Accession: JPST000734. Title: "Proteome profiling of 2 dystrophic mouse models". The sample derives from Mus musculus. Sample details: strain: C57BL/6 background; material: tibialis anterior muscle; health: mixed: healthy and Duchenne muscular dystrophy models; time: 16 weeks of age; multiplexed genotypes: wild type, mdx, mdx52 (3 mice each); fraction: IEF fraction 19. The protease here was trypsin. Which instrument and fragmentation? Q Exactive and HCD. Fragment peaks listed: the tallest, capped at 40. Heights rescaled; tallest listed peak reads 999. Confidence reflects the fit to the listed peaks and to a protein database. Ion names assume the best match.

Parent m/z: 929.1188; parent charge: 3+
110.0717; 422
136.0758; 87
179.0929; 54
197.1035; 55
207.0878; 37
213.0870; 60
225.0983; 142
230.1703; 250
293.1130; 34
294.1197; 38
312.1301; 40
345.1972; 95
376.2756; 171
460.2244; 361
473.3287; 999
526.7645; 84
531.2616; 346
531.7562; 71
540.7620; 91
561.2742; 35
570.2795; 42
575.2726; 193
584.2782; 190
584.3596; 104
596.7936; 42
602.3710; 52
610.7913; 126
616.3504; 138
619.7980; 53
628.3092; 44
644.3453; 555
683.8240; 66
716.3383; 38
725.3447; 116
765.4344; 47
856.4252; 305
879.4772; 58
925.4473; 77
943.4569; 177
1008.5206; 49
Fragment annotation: {"imm H": 110.0717, "imm Y": 136.0758, "internal SH-CO": 197.1035, "internal SH-H2O": 207.0878, "internal PD": 213.0870, "internal SH": 225.0983, "intact tag": 230.1703, "internal YE": 293.1130, "internal SHS-H2O": 294.1197, "internal SHS": 312.1301, "b1": 345.1972, "y1": 376.2756, "b2": 460.2244, "y2": 473.3287, "b3": 531.2616, "b8-H2O++": 531.7562, "b8++": 540.7620, "b9-H2O++": 575.2726, "b9++": 584.2782, "y3-H2O": 584.3596, "y3": 602.3710, "b10-H2O++": 610.7913, "a4": 616.3504, "b10++": 619.7980, "b4": 644.3453, "b11++": 683.8240, "b12-H2O++": 725.3447, "y4": 765.4344, "b6": 856.4252, "y5": 879.4772, "b7-H2O": 925.4473, "b7": 943.4569, "y6": 1008.5206}
ID: [+229.1629]-DDALPDSHSAQTFYENYEPK[+229.1629]
Confidence: high, 99%
PTMs: a TMT 6/10/11-plex tag on the N-terminus and a TMT 6/10/11-plex tag on K20
Formula: C118[13C]8H183N27[15N]2O42
Calculated monoisotopic mass: 2784.3284 Da
Error: +2.2 ppm
Intensity explained: 94%
Cleavages seen: 16 of 19
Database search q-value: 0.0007
Protein's organism: Mus musculus
Precursor neutral mass: 2784.335 Da